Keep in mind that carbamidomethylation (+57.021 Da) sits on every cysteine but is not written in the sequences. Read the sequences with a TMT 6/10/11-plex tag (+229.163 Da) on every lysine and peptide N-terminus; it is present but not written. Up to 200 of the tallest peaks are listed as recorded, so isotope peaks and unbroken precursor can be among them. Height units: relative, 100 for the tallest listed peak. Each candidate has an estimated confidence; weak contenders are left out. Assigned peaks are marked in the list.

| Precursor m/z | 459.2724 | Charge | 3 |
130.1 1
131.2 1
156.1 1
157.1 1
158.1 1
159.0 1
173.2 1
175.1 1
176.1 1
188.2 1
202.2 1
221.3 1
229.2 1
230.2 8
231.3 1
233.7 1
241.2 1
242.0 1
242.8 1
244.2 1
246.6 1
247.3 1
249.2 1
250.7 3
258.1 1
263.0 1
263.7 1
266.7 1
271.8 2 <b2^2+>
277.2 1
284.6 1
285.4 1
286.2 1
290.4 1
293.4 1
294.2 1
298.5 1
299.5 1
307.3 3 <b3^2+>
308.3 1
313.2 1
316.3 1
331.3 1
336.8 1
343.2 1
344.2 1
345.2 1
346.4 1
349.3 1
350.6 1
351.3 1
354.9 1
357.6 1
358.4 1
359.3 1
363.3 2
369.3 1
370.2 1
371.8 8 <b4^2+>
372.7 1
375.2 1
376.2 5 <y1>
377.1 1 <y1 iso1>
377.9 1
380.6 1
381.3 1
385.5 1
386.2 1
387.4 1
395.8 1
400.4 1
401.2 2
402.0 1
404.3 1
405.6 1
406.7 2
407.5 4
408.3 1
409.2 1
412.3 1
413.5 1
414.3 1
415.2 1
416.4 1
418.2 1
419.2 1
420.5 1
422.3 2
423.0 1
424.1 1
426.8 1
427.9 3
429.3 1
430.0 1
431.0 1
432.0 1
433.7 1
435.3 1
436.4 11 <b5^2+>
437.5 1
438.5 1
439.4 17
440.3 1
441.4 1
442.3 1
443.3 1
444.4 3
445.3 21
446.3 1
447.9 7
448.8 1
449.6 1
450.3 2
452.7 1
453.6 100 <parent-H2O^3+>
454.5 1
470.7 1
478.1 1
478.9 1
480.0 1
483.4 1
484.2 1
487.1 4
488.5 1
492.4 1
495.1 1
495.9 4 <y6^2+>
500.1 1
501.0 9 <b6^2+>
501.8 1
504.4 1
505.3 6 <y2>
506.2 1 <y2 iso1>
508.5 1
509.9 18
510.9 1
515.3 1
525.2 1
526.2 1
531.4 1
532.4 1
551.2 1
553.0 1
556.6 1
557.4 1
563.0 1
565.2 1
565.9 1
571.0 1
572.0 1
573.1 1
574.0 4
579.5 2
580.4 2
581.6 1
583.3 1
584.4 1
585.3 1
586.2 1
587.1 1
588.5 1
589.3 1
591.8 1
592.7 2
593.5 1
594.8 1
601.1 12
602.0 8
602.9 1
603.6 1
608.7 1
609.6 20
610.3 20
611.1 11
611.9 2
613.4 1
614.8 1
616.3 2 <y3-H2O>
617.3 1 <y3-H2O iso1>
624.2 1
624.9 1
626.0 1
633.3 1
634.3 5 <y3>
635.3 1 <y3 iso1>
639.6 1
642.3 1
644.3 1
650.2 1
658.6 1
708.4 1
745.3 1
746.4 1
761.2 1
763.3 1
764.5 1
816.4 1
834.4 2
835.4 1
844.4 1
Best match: RRAEEEK
P(correct): 0.99
Formula: C52[13C]8H104N16[15N]2O18
Monoisotopic mass: 1374.7985 Da
Share of listed intensity explained: 38%
Bond coverage: 6 of 6
Species: Rattus norvegicus
Observed mass: 1374.795 Da
Stretches of unproven order: none

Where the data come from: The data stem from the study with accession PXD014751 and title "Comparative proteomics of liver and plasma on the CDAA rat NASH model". The sample was obtained from Rattus norvegicus. Sample details: strain: Han Wistar (RjHan:WI); time: 12 weeks on diet; diet: CDAA and CSAA animals mixed in one TMT plex. The sample was digested using trypsin. Instrument = Orbitrap Fusion Lumos; fragmentation = CID. Expect fragment mass errors of up to 0.5 m/z.